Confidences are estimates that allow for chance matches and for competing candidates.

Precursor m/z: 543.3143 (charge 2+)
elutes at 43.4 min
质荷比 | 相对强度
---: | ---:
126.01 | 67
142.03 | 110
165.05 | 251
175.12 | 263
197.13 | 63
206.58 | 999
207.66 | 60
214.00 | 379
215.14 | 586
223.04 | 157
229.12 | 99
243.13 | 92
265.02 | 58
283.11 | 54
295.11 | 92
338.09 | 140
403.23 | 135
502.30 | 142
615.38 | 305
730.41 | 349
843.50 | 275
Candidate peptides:
1) EILLLEEAR (confidence 60%)
2) another sequence or form (confidence 40%)
Observed mass: 1084.614 Da
Peaks accounted for:
m/z 175.12: y1
m/z 215.14: a2
m/z 243.13: b2
m/z 730.41: y6
m/z 843.50: y7

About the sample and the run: The sample was taken from Pyrococcus furiosus. Conditions of this sample: strain: HisOnly; material: His-tag affinity eluate from cell lysate; genotype: plasmid expressing 6xHis-tag only; treatment: pulldown bait: His-tag only (control); time: 12 hours growth; medium: half-strength SME with yeast extract, peptone, pyruvate; setting: 95 °C, anaerobic. Digestion protease: trypsin. Instrument | Q Exactive HF.